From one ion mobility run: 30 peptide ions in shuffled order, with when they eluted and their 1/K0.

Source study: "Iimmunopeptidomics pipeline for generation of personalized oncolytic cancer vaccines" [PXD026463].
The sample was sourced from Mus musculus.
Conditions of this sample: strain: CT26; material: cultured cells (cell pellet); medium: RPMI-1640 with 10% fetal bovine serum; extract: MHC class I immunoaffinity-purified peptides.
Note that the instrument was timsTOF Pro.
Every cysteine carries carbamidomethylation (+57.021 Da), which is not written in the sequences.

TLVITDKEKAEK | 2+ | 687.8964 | 9.7 min | 1.034
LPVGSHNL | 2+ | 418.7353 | 17.6 min | 0.800
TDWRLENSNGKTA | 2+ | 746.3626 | 12.0 min | 1.016
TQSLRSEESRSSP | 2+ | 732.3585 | 3.7 min | 1.003
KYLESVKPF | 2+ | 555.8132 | 16.1 min | 0.909
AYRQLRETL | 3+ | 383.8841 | 11.9 min | 0.723
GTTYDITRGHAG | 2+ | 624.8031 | 12.4 min | 0.958
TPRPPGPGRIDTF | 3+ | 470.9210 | 15.5 min | 0.801
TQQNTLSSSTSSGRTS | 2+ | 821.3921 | 9.2 min | 1.078
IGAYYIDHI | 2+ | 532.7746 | 20.7 min | 0.900
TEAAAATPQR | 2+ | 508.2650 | 2.4 min | 0.830
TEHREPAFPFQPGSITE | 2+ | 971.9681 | 21.1 min | 1.163
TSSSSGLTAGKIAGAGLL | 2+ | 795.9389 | 21.9 min | 1.086
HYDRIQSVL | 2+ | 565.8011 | 15.0 min | 0.916
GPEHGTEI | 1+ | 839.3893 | 11.6 min | 1.084
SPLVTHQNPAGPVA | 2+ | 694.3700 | 14.1 min | 0.990
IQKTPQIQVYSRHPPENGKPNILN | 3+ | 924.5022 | 14.9 min | 1.048
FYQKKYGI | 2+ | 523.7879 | 13.5 min | 0.921
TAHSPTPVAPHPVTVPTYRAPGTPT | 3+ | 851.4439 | 16.3 min | 1.018
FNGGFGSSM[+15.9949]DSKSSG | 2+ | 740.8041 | 11.6 min | 1.025
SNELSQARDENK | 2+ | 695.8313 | 11.9 min | 1.013
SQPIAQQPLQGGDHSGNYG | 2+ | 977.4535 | 14.5 min | 1.150
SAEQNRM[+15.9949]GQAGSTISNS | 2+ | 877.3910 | 9.1 min | 1.082
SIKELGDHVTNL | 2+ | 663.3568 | 16.5 min | 0.978
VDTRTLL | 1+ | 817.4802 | 22.2 min | 1.190
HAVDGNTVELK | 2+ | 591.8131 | 10.7 min | 0.960
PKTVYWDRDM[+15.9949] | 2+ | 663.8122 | 13.5 min | 0.981
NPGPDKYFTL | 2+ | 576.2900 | 21.0 min | 0.900
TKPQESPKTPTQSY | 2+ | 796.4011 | 9.8 min | 1.067
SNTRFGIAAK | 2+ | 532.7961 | 10.2 min | 0.900